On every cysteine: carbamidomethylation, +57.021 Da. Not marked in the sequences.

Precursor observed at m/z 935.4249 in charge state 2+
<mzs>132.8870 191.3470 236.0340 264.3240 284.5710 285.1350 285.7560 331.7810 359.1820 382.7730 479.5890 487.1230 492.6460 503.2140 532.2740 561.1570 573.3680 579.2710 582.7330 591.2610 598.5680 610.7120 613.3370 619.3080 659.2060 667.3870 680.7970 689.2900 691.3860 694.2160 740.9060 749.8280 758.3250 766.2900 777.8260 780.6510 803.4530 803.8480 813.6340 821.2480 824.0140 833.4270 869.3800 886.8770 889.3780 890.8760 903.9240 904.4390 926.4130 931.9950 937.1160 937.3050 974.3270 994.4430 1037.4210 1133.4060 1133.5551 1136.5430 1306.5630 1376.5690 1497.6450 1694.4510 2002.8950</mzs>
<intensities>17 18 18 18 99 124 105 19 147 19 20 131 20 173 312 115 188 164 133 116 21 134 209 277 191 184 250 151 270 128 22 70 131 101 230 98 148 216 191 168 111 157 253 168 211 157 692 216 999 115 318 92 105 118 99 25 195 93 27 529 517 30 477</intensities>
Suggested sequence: HFQFESNM(+15.99)TLSGAAADK [0.90]
PTMs: oxidation on M8 | Error: -0.6 ppm | Backbone bonds with an ion: 4 of 16 | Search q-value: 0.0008 | Measured neutral mass: 1868.835 Da
Labelled peaks: 285.1350 = b2, 532.2740 = y6, 619.3080 = y7, 689.2900 = b12-H2O²⁺, 758.3250 = b6-H2O, 833.4270 = y9, 926.4130 = p-H2O²⁺, 1037.4210 = b8

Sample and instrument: Organism of origin: Flavobacterium johnsoniae. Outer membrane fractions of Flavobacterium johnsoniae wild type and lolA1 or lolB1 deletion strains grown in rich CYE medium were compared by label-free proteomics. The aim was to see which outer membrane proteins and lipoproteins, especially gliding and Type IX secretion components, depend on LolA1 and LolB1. Digestion enzyme: trypsin. Acquired on timsTOF Pro.